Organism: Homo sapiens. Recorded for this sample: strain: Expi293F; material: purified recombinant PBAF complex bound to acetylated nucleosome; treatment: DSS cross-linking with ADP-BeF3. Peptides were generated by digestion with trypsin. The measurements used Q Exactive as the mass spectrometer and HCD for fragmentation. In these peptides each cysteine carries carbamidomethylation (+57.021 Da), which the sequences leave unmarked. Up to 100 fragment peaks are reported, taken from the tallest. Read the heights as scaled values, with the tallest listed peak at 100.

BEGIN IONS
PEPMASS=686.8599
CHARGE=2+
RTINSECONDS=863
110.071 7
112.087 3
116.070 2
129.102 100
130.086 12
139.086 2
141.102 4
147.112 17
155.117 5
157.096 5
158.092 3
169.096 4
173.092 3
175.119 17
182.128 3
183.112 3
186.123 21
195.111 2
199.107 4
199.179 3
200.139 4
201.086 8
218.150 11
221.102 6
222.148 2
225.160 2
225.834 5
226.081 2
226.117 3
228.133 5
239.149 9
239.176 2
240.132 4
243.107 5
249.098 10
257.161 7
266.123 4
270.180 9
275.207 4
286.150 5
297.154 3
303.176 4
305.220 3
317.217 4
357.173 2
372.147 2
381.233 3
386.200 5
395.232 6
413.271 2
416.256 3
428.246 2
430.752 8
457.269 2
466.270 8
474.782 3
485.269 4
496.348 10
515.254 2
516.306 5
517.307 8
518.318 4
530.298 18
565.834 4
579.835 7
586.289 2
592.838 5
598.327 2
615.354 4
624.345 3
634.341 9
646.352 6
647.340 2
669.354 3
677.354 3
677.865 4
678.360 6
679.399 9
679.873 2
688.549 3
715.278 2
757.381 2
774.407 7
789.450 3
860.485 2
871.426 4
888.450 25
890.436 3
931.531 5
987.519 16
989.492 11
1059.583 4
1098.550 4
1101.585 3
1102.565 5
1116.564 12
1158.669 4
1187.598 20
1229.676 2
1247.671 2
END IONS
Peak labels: 175.119 y1 +R; 303.176 y2 +Q; 416.256 y3 +I; 517.307 y4 +T; 646.352 y5 +E; 774.407 y6 +Q; 888.450 y7 +N; 987.519 y8 +V; 1116.564 y9 +E; 1187.598 y10 +A; 186.123 b2 +GK; 257.161 b3 +A; 386.200 b4 +E; 485.269 b5 +V; 158.092 y1-NH3; 286.150 y2-NH3; 757.381 y6-NH3; 871.426 y7-NH3; 1098.550 y9-H2O; 169.096 b2-NH3; 239.149 b3-H2O; 240.132 b3-NH3; 428.246 internal KAEV; 112.087 imm(R-NH3)
Interpretation: GKAEVNQETIQR, very high, 99%
Modified residues: none
Elemental formula: C56H97N19O21
Theoretical neutral mass: 1371.7106 Da
Explained intensity: 30%
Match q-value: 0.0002
Source protein: SS18-like protein 2 (SS18L2, Q9UHA2)
Protein positions: 12-23
Residues the ladder does not order: G1-K2